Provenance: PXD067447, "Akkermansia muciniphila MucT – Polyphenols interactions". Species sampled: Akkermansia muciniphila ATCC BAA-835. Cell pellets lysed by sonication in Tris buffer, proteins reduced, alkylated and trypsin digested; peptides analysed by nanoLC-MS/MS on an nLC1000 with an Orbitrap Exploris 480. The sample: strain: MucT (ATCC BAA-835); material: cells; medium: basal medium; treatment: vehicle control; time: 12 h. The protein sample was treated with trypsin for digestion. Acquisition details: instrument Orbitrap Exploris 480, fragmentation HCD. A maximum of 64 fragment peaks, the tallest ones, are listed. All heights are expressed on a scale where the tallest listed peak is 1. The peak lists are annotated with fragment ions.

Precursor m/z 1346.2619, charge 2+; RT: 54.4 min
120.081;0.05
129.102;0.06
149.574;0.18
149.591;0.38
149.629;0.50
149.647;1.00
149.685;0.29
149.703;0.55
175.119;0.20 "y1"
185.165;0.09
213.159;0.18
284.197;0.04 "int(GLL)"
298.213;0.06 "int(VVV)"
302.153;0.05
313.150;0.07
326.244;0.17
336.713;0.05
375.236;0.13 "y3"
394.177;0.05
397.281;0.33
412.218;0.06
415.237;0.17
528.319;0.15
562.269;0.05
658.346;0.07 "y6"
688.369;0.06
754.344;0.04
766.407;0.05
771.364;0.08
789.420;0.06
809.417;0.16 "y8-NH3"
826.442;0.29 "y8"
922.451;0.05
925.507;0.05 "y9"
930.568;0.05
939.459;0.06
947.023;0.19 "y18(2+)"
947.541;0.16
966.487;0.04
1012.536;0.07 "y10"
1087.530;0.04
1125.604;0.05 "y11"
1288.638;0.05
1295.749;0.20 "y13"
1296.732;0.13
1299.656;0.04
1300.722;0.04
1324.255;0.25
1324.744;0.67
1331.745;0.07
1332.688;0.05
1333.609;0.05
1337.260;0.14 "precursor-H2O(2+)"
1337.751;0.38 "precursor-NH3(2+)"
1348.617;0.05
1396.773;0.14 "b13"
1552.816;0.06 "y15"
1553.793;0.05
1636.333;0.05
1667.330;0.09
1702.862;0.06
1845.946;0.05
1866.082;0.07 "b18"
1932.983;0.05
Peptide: TIASVVVEALRQEGLLSVPAGPETVR (prob. 90%)
Matched intensity: 25%; Cleavages seen: 10 of 25; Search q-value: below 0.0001; Protein match: Acetylornithine and succinylornithine aminotransferase (Amuc_0872, B2UQH0); Taxon: Akkermansia muciniphila; Neutral mass: 2690.509 Da